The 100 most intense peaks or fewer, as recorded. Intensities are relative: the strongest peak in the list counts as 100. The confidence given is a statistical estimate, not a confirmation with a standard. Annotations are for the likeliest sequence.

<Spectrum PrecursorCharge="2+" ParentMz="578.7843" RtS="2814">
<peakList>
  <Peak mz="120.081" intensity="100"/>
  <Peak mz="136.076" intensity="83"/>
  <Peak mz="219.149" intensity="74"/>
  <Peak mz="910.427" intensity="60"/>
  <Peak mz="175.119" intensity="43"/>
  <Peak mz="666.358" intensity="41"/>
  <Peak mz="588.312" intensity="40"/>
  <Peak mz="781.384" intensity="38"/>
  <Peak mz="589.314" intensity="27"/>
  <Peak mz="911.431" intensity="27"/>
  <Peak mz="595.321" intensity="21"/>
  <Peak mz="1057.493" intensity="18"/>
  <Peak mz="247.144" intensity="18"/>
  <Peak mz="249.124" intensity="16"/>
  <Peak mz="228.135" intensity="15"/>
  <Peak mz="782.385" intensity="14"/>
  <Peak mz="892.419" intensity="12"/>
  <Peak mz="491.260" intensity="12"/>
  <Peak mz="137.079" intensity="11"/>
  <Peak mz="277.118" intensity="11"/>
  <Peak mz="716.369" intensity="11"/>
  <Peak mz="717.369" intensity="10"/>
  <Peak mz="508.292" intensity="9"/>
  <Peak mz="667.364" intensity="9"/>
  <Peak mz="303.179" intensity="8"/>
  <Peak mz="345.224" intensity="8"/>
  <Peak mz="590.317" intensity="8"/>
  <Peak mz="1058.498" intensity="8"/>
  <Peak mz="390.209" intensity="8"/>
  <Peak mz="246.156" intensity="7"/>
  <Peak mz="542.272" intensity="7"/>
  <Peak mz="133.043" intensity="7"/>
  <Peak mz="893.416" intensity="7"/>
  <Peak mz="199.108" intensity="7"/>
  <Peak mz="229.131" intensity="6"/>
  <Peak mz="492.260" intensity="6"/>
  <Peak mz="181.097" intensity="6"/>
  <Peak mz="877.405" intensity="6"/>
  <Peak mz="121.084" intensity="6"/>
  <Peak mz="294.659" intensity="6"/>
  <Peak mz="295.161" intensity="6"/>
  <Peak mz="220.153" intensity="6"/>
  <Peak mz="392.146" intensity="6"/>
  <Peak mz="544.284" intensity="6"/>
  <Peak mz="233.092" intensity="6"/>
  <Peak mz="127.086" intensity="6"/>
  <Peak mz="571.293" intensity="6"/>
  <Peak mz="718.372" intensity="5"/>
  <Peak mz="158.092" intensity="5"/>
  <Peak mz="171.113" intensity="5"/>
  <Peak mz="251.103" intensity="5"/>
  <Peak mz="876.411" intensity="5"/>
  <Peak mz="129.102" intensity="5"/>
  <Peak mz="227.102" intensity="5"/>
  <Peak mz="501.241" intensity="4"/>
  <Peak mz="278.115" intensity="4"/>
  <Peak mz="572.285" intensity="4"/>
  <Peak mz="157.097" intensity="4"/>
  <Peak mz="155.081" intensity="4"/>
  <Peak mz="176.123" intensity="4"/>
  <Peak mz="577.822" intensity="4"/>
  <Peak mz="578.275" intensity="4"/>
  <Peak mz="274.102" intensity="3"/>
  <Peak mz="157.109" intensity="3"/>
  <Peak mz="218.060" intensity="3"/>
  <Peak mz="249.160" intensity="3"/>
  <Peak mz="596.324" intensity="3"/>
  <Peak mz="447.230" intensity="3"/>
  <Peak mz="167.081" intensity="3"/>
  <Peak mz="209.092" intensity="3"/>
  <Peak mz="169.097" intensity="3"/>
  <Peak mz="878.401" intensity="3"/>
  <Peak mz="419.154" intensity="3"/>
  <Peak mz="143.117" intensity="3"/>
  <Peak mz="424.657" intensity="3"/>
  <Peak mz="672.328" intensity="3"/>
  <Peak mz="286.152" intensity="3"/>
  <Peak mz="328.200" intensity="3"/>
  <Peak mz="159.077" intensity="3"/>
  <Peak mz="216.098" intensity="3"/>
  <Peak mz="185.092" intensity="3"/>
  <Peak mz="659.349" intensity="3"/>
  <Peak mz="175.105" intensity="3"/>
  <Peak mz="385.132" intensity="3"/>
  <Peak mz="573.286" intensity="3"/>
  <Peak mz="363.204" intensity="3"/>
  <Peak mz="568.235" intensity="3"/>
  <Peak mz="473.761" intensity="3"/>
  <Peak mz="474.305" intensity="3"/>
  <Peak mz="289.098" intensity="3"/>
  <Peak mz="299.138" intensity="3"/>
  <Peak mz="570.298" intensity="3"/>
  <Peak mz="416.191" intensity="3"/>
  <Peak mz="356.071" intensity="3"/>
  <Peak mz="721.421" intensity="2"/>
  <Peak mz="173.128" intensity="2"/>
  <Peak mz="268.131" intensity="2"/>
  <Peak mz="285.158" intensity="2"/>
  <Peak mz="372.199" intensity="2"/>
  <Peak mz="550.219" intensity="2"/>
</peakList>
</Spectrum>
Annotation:
175.119: y(1)
246.156: y(2)
345.224: y(3)
508.292: y(4)
595.321: y(5)
666.358: y(6)
781.384: y(7)
910.427: y(8)
1057.493: y(9)
247.144: b(2)
157.109: y(1)-H2O
158.092: y(1)-NH3
328.200: y(3)-NH3
491.260: y(4)-NH3
892.419: y(8)-H2O
229.131: b(2)-H2O
219.149: a(2)
143.117: internal-VA-CO
159.077: internal-AS
171.113: internal-VA
233.092: internal-SY-H2O
249.124: internal-FE-CO
251.103: internal-SY
274.102: internal-DAS
277.118: internal-FE
392.146: internal-FED
120.081: imm(F)
136.076: imm(Y)
121.084: imm(F) M+1
137.079: imm(Y) M+1
176.123: y(1) M+1
220.153: a(2) M+1
492.260: y(4)-NH3 M+1
596.324: y(5) M+1
667.364: y(6) M+1
782.385: y(7) M+1
893.416: y(8)-H2O M+1
911.431: y(8) M+1
1058.498: y(9) M+1
First choice: VFEDASYVAR
Probability correct: 0.99
Chemical formula: C52H77N13O17 | Explained intensity: 69% | Stretches of unproven order: none

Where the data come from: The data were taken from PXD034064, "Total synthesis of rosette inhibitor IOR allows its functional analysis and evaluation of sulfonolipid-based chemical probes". Enzymatic digestion was performed using trypsin.